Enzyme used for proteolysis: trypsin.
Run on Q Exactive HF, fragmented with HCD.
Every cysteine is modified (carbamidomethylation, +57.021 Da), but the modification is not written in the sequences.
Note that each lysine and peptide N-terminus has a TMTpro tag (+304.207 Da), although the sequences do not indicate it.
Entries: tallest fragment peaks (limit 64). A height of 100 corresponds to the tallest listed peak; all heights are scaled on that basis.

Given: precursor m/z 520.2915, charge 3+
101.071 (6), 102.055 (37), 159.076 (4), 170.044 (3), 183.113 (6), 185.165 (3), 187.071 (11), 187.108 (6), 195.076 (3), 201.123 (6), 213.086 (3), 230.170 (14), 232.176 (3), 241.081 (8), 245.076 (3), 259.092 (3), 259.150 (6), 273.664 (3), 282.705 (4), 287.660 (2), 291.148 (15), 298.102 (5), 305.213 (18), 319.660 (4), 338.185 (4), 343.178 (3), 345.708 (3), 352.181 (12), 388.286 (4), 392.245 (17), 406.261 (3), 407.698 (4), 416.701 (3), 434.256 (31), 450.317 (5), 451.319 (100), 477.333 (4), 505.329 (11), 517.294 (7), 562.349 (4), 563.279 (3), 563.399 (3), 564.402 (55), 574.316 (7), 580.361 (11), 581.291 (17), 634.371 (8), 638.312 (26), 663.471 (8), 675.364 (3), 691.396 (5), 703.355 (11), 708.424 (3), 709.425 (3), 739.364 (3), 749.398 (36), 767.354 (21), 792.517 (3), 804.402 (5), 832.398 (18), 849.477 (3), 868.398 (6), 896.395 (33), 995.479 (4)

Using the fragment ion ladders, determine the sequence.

Neutral mass 1557.853 Da (precursor m/z 520.2915, 3+).

y ions read from the C-terminal end; the starting point is water plus a proton (19.018):
y1 451.319: +432.301 = K(+304.21)
y2 564.402: +113.083 = L/I
y3 663.471: +99.069 = V
y4 792.517: +129.046 = E
Spacing between the final y ion and MH+: 766.34 = an unresolved gap

Reading the b ions from the N-terminus, with a proton (1.007) as the start:
b1 434.256: +433.249 = E with the terminal +304.21
b2 581.291: +147.035 = M(+15.99)
b3 638.312: +57.021 = G
b4 767.354: +129.042 = E
b5 896.395: +129.041 = E
Gap between the last b ion and the whole peptide (MH+, less water): 644.45 = an unresolved gap

The peptide that matches is EM[Oxidation]GEEVLK, with a calculated mass of 1557.857 Da. The mass differences alone cannot distinguish L from I.

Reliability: near certain
Ions assigned: 451.319 -> y1; 564.402 -> y2; 102.055 -> imm(E); 896.395 -> b5; 434.256 -> b1; 638.312 -> b3; 767.354 -> b4; 305.213 -> intact tag; 832.398 -> b5-64; 581.291 -> b2; 703.355 -> b4-64; 187.071 -> internal-GE; 241.081 -> internal-EE-18; 663.471 -> y3; 517.294 -> b2-64; 574.316 -> b3-64; 868.398 -> a5; 159.076 -> internal-GE-28; 282.705 -> y2^2; 739.364 -> a4; 792.517 -> y4; 259.092 -> internal-EE; 563.279 -> b2-18; 406.261 -> a1